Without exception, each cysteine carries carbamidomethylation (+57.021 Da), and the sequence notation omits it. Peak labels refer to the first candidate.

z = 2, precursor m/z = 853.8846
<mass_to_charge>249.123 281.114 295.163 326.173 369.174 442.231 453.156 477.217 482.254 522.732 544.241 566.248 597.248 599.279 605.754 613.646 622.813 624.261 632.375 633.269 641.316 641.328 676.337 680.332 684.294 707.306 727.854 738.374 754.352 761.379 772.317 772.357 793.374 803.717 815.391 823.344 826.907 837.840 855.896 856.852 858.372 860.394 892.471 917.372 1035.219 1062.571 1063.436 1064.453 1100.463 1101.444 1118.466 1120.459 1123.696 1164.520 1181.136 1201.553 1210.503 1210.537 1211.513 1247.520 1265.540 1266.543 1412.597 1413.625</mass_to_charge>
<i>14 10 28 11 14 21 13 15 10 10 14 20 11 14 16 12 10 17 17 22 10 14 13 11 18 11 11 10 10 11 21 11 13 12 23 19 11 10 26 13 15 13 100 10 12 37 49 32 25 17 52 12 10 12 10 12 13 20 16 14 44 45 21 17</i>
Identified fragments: 295.16 y2+ | 442.23 y3+ | 676.34 y5+ | 544.24 b5+ | 772.36 b7+ | 1118.47 b11+ | 1265.54 b12+ | 1412.60 b13+ | 754.35 b7-H2O+ | 1100.46 b11-H2O+ | 1247.52 b12-H2O+ | 1266.54 b12+ isotope
What it could be:
- TTPPM[+15.9949]LDSDGSFFLY | 0.65
- TTPP[+15.9949]MLDSDGSFFLY | 0.05
- TTP[+15.9949]PMLDSDGSFFLY | 0.05
Precursor neutral mass: 1705.755 Da

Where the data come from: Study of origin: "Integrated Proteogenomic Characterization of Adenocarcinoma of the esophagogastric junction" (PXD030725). Source organism: Homo sapiens. Sample details: material: esophagogastric junction tissue. Proteolytic enzyme: trypsin. The instrument was autoflex.